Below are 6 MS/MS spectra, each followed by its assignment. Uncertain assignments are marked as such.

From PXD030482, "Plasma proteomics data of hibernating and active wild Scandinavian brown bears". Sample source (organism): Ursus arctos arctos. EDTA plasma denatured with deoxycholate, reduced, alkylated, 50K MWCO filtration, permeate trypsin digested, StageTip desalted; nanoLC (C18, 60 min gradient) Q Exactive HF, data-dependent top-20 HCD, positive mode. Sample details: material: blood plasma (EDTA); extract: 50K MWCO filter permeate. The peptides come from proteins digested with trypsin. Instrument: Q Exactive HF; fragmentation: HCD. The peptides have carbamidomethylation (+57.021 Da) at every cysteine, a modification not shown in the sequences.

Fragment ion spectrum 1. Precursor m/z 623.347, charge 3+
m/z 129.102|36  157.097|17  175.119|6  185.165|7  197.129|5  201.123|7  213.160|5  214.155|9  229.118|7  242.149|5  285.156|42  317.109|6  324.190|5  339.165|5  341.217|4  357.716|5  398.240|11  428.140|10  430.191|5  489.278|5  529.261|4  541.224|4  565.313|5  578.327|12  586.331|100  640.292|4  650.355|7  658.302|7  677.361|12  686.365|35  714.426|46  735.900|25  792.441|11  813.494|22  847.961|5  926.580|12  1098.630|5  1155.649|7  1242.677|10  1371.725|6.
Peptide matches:
1) EVQLVGSGGDLVKPGGSLR: likely, 75%
Matched peaks: y6 at 586.331; y7 at 714.426; y6-NH3++ at 285.156; int VG-CO at 129.102; y8 at 813.494; int VG at 157.097; y12++ at 578.327; y9 at 926.580; int QLVG at 398.240; y13 at 1242.677; int QL-CO at 214.155; a2 at 201.123; int LV-CO at 185.165; y12 at 1155.649; y14++ at 650.355; b2 at 229.118; int SGGD at 317.109; y1 at 175.119; int QL at 242.149; y7++ at 357.716; y5 at 489.278; b3-H2O at 339.165; int LV at 213.160; y11 at 1098.630; int VQL at 341.217

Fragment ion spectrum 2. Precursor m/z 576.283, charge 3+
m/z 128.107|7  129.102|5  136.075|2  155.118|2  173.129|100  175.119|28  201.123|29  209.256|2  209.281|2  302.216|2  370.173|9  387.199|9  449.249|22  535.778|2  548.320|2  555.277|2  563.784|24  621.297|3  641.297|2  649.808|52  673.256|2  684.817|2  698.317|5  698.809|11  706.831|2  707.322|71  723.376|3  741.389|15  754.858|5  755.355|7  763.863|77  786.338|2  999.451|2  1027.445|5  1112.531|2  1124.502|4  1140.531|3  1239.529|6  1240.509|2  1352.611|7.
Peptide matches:
1) TVIDGDNDRPSGIPDR: likely, 75%
Matched peaks: a2 at 173.129; y14++ at 763.863; y13++ at 707.322; y12++ at 649.808; b2 at 201.123; y1 at 175.119; y10++ at 563.784; y8++ at 449.249; y7 at 741.389; y13-NH3++ at 698.809; y3 at 387.199; y3-NH3 at 370.173; y14-NH3++ at 755.355; y13-H2O++ at 698.317; y14-H2O++ at 754.858; y7-H2O at 723.376; y11++ at 621.297; y12-NH3++ at 641.297

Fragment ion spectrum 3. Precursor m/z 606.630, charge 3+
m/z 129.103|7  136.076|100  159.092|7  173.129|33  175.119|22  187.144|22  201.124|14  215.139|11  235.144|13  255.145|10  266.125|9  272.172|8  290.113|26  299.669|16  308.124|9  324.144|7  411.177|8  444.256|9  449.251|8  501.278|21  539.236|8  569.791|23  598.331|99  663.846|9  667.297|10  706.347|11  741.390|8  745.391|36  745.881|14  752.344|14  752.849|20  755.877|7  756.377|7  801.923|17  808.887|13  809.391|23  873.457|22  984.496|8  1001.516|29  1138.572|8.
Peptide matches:
1) GSYVSWHQQFPGTAPR: likely, 75%
Matched peaks: Imm-Y at 136.076; y6 at 598.331; y9 at 1001.516; b3-H2O at 290.113; y10++ at 569.791; y1 at 175.119; y8 at 873.457; y5 at 501.278; y6++ at 299.669; y12++ at 706.347; y2-NH3 at 255.145; b3 at 308.124; int HQ at 266.125; y4 at 444.256; int SWH at 411.177; y9-NH3 at 984.496; int SWHQ at 539.236; y10 at 1138.572; y2 at 272.172; int WH at 324.144; Imm-W at 159.092; y13++ 13C at 756.377; y13++ at 755.877

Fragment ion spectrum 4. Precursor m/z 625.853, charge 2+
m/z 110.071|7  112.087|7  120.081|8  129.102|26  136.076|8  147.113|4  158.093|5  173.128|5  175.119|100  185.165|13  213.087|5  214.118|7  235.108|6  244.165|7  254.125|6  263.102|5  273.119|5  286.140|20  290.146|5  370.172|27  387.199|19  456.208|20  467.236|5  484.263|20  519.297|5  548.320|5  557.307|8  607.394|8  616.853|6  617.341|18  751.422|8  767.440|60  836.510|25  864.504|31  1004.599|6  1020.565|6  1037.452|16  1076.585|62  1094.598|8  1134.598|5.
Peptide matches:
1) VNNRPLGIPDR: likely, 75%
Matched peaks: y1 at 175.119; b10 at 1076.585; y7 at 767.440; b8 at 864.504; y3-NH3 at 370.172; a8 at 836.510; b4 at 484.263; y3 at 387.199; precursor-NH3++ at 617.341; y5 at 557.307; b7 at 751.422; Imm-R-NH3 at 112.087; b2 at 214.118; y9-NH3 at 1020.565; precursor-H2O++ at 616.853; y1-NH3 at 158.093; y9++ at 519.297; y2 at 290.146; int PD at 213.087; y10-NH3 at 1134.598; b4-NH3 at 467.236; y2-NH3 at 273.119

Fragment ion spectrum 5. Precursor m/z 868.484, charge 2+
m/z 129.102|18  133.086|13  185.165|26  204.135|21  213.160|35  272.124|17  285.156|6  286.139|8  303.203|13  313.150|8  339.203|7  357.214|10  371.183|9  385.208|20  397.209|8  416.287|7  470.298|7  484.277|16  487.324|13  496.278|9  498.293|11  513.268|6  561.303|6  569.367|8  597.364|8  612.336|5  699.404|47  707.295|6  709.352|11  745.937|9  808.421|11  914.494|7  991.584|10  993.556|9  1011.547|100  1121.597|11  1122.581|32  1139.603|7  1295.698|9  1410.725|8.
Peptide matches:
1) VLLDGVQPSQPDALVGK: likely, 75%
Matched peaks: y10 at 1011.547; y7 at 699.404; b2 at 213.160; y11-NH3 at 1122.581; a2 at 185.165; y2 at 204.135; int LDGV at 385.208; y1-H2O at 129.102; int DGV at 272.124; y5 at 487.324; y3 at 303.203; y11-H2O at 1121.597; b5 at 498.293; int PDALV at 496.278; y13 at 1295.698; int PDAL at 397.209; int LDG at 286.139; y14 at 1410.725; a6 at 569.367; int QPS at 313.150; b6 at 597.364; y11 at 1139.603; y5-NH3 at 470.298; y9 at 914.494; y4 at 416.287; y11-H2O++ at 561.303; int GVQ at 285.156

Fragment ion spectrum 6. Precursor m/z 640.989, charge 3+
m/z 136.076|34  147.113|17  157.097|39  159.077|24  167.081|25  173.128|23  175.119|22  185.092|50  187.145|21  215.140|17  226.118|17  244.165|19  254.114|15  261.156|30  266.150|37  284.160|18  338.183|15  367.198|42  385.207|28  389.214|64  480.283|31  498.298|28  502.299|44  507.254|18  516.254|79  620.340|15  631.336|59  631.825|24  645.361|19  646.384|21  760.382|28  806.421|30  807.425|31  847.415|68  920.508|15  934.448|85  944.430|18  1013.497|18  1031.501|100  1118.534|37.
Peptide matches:
1) SAPSVTLFSPSSEELGANK: likely, 75%
Matched peaks: y10 at 1031.501; y9 at 934.448; y10++ at 516.254; y8 at 847.415; y4 at 389.214; y6 at 631.336; int PS at 185.092; y5 at 502.299; int PS-CO at 157.097; y11 at 1118.534; int PSV-H2O at 266.150; y2 at 261.156; int PSVT at 385.207; y7 at 760.382; int PS-H2O at 167.081; b2 at 159.077; int TL-CO at 187.145; int PSVTLF at 645.361; y10-H2O at 1013.497; int PSV at 284.160; y10-H2O++ at 507.254; int TL at 215.140; y1 at 147.113